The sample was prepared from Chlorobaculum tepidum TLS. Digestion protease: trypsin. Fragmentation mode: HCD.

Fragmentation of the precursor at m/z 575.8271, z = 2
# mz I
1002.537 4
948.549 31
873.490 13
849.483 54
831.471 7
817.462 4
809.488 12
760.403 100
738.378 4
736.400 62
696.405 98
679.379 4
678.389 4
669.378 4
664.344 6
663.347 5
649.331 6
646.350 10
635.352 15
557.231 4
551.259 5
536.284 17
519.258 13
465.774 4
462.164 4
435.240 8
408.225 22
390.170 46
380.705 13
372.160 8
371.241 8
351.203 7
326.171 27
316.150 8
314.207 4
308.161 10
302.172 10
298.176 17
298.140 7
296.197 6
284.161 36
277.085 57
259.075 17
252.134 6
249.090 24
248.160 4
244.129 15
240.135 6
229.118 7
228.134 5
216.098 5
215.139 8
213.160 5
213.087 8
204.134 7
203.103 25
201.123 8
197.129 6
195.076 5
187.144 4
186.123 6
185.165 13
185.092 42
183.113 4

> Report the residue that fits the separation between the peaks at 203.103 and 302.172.
The spacing of 99.069 matches valine (V), whose residue mass is 99.068.

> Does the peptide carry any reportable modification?
No reportable modification.

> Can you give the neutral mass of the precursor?
With 1.00728 as the proton mass, (m/z − 1.00728) × 2 = 1149.640 Da.

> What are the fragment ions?
204.134 (y(2)); 351.203 (y(3)); 408.225 (y(4)); 536.284 (y(5)); 635.352 (y(6)); 736.400 (y(7)); 849.483 (y(8)); 948.549 (y(9)); 203.103 (b(2)); 302.172 (b(3)); 186.123 (y(2)-H2O); 519.258 (y(5)-NH3); 831.471 (y(8)-H2O); 465.774 (y(9)-H2O++); 185.092 (b(2)-H2O); 284.161 (b(3)-H2O); 296.197 (internal TVL-H2O); 314.207 (internal TVL)

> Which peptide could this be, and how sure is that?
TTVLTVQGFGK
Probability: 0.99
Another precursor seems to contribute: M(ox)EIPLDM(ox)LR (2+, m/z 575.29): 277.085 (b(2)); 390.170 (b(3)); 435.240 (y(3)); 663.347 (y(5)); 760.403 (y(6)); 873.490 (y(7))